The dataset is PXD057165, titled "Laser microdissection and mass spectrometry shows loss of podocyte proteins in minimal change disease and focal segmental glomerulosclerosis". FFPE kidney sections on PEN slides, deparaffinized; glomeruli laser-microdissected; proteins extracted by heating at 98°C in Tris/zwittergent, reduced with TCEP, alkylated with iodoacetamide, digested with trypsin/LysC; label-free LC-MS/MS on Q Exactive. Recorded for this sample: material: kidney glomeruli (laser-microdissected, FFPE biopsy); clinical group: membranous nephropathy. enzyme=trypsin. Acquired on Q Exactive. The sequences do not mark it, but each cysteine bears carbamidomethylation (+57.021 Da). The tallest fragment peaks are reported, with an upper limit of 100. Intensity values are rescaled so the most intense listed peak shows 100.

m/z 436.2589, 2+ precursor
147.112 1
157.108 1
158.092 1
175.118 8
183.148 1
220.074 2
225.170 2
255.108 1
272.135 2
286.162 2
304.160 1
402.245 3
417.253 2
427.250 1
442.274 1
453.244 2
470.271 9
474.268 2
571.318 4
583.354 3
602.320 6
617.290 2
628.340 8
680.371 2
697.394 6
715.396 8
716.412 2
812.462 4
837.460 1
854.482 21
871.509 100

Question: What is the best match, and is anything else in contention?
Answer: RLAEINR, 98%

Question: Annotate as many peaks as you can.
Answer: 157.108 = y1-H2O, 158.092 = y1-NH3, 175.118 = y1, 272.135 = y2-NH3, 402.245 = y3, 427.250 = parent-H2O²⁺, 442.274 = a4, 453.244 = b4-NH3, 470.271 = b4, 583.354 = b5, 602.320 = y5, 680.371 = b6-NH3, 697.394 = b6, 871.509 = parent